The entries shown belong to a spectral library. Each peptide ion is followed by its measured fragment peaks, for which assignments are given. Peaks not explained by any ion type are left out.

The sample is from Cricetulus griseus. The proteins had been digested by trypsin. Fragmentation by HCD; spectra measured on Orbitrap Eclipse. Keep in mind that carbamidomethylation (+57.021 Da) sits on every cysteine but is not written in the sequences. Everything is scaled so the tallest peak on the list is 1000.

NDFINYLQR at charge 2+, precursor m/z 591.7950
136.075;388 imm Y
175.118;295 y_1
202.082;201 a_2
230.076;551 b_2
233.164;427 int(FI-28)
261.159;171 int(FI)
278.112;96 int(NY)
303.176;90 y_2
377.144;475 b_3
416.260;136 y_3
579.322;256 y_4
676.341;88 y_5-17
693.366;1000 y_5
806.446;630 y_6
953.517;481 y_7
1068.545;72 y_8
Assignment confidence: 0.99